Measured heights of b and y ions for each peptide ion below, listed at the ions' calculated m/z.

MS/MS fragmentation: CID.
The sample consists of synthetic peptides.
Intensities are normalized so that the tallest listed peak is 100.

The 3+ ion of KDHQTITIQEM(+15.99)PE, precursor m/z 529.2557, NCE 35
245.113 [36] = y2 | 362.193 [3] = b6^2+ | 392.149 [1] = y3 | 412.717 [2] = b7^2+ | 469.259 [4] = b8^2+ | 509.247 [1] = b4
521.191 [2] = y4 | 597.809 [4] = b10^2+ | 649.250 [2] = y5 | 671.327 [100] = b11^2+ | 671.819 [89] = y11^2+ | 719.853 [11] = b12^2+
723.378 [1] = b6 | 729.332 [3] = y12^2+ | 937.510 [1] = b8

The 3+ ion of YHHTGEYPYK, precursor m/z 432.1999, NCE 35
147.113 [12] = y1 | 204.118 [6] = y3^2+ | 270.122 [6] = b4^2+ | 285.650 [9] = y4^2+ | 298.632 [12] = b5^2+ | 301.130 [19] = b2
310.176 [6] = y2 | 363.154 [47] = b6^2+ | 407.229 [75] = y3 | 438.188 [12] = b3 | 444.685 [25] = b7^2+ | 493.212 [53] = b8^2+
497.735 [16] = y8^2+ | 566.265 [100] = y9^2+ | 570.292 [41] = y4 | 574.743 [22] = b9^2+ | 699.335 [22] = y5 | 725.300 [16] = b6
756.356 [19] = y6 | 857.404 [6] = y7 | 888.363 [12] = b7

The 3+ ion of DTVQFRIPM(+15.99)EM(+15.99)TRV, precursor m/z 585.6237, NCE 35
217.082 [4] = b2 | 316.150 [5] = b3 | 326.160 [1] = y5^2+ | 374.193 [4] = b6^2+ | 375.235 [3] = y3 | 399.678 [1] = y6^2+
430.735 [4] = b7^2+ | 444.209 [6] = b4 | 448.204 [45] = y7^2+ | 479.261 [2] = b8^2+ | 504.746 [6] = y8^2+ | 522.270 [3] = y4
552.779 [4] = b9^2+ | 591.277 [2] = b5 | 617.300 [1] = b10^2+ | 651.313 [3] = y5 | 656.331 [71] = y10^2+ | 690.818 [2] = b11^2+
720.360 [100] = y11^2+ | 741.342 [1] = b12^2+ | 747.378 [6] = b6 | 769.895 [60] = y12^2+ | 798.348 [2] = y6 | 819.392 [5] = b13^2+
820.418 [1] = y13^2+ | 860.462 [14] = b7 | 895.401 [12] = y7

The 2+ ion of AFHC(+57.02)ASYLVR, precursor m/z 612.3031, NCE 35
274.187 [1] = y2 | 337.639 [8] = b6^2+ | 356.172 [10] = b3 | 387.271 [2] = y3 | 503.250 [100] = y8^2+ | 516.202 [5] = b4
550.335 [3] = y4 | 576.785 [5] = y9^2+ | 587.240 [4] = b5 | 637.367 [8] = y5 | 674.271 [2] = b6 | 708.404 [16] = y6
837.335 [1] = b7 | 868.435 [37] = y7 | 950.419 [2] = b8 | 1005.493 [5] = y8 | 1049.487 [4] = b9

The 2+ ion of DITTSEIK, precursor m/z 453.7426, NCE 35
229.118 [26] = b2 | 260.197 [2] = y2 | 330.166 [6] = b3 | 339.687 [1] = y6^2+ | 476.271 [3] = y4 | 577.319 [10] = y5
678.367 [100] = y6 | 760.372 [3] = b7

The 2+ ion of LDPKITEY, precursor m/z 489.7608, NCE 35
182.081 [17] = y1 | 229.118 [41] = b2 | 311.124 [2] = y2 | 375.705 [87] = y6^2+ | 399.224 [8] = b7^2+ | 412.171 [1] = y3
433.219 [2] = y7^2+ | 567.350 [1] = b5 | 668.398 [4] = b6 | 750.403 [100] = y6 | 797.440 [23] = b7 | 865.430 [2] = y7

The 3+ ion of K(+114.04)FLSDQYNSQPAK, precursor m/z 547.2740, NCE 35
218.150 [3] = y2 | 265.650 [1] = y5^2+ | 315.203 [81] = y3 | 322.672 [8] = y6^2+ | 353.182 [6] = b5^2+ | 390.214 [15] = b2
404.203 [44] = y7^2+ | 417.211 [38] = b6^2+ | 443.261 [19] = y4 | 468.233 [11] = y8^2+ | 498.743 [63] = b7^2+ | 503.298 [27] = b3
525.746 [7] = y9^2+ | 530.293 [76] = y5 | 555.764 [14] = b8^2+ | 569.262 [9] = y10^2+ | 590.330 [21] = b4 | 599.280 [22] = b9^2+
625.804 [27] = y11^2+ | 644.336 [100] = y6 | 663.310 [64] = b10^2+ | 699.338 [2] = y12^2+ | 705.357 [18] = b5 | 711.836 [1] = b11^2+
747.355 [29] = b12^2+ | 807.400 [36] = y7 | 833.415 [41] = b6 | 996.479 [7] = b7 | 1110.521 [1] = b8

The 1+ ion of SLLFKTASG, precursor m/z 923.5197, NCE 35
314.207 [4] = b3 | 461.276 [5] = b4 | 463.251 [3] = y5 | 589.371 [3] = b5 | 610.320 [4] = y6 | 690.419 [13] = b6
723.404 [2] = y7 | 761.456 [100] = b7 | 848.488 [74] = b8